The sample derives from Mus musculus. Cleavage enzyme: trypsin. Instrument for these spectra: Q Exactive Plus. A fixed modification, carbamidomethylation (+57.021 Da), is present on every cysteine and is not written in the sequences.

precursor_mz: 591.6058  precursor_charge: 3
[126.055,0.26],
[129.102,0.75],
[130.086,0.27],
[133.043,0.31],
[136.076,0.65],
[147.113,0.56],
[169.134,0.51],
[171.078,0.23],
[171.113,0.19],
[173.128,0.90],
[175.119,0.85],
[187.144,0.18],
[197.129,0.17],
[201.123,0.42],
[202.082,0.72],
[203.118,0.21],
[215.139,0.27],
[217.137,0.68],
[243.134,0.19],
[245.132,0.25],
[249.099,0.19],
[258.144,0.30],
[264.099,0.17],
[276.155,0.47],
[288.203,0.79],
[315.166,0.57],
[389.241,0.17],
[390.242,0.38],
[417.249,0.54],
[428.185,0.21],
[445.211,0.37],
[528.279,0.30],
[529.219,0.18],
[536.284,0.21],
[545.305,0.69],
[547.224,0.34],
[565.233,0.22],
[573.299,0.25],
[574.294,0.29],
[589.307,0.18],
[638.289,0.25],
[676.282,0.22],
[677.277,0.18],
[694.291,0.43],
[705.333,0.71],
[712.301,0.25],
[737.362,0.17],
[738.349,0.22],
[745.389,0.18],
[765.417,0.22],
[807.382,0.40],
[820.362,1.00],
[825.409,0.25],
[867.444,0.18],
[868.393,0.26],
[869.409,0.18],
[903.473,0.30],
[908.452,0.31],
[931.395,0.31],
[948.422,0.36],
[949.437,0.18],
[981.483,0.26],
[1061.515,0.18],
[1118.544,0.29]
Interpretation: [Acetyl]-EQQHFLQDCQELR
Chance of being right: 0.85
Share of listed intensity explained: 36%
Bond coverage: 11 of 12
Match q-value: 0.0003
Species: Mus musculus
Precursor neutral mass: 1771.796 Da
Order not fixed by the main ion series: E1-Q2
Fragment matches:
[126.055,0.26] ?,
[129.102,0.75] ?,
[130.086,0.27] ?,
[133.043,0.31] imm(C(cam)),
[136.076,0.65] ?,
[147.113,0.56] ?,
[169.134,0.51] ?,
[171.078,0.23] ?,
[171.113,0.19] ?,
[173.128,0.90] ?,
[175.119,0.85] y1,
[187.144,0.18] ?,
[197.129,0.17] ?,
[201.123,0.42] ?,
[202.082,0.72] ?,
[203.118,0.21] ?,
[215.139,0.27] ?,
[217.137,0.68] ?,
[243.134,0.19] ?,
[245.132,0.25] ?,
[249.099,0.19] ?,
[258.144,0.30] ?,
[264.099,0.17] ?,
[276.155,0.47] ?,
[288.203,0.79] y2,
[315.166,0.57] ?,
[389.241,0.17] ?,
[390.242,0.38] ?,
[417.249,0.54] y3,
[428.185,0.21] b3,
[445.211,0.37] ?,
[528.279,0.30] y4-NH3,
[529.219,0.18] ?,
[536.284,0.21] ?,
[545.305,0.69] y4,
[547.224,0.34] b4-H2O,
[565.233,0.22] b4,
[573.299,0.25] ?,
[574.294,0.29] ?,
[589.307,0.18] ?,
[638.289,0.25] ?,
[676.282,0.22] ?,
[677.277,0.18] ?,
[694.291,0.43] b5-H2O,
[705.333,0.71] y5,
[712.301,0.25] b5,
[737.362,0.17] y11++,
[738.349,0.22] ?,
[745.389,0.18] ?,
[765.417,0.22] ?,
[807.382,0.40] b6-H2O,
[820.362,1.00] y6,
[825.409,0.25] ?,
[867.444,0.18] ?,
[868.393,0.26] ?,
[869.409,0.18] ?,
[903.473,0.30] ?,
[908.452,0.31] ?,
[931.395,0.31] y7-NH3,
[948.422,0.36] y7,
[949.437,0.18] ?,
[981.483,0.26] ?,
[1061.515,0.18] y8,
[1118.544,0.29] ?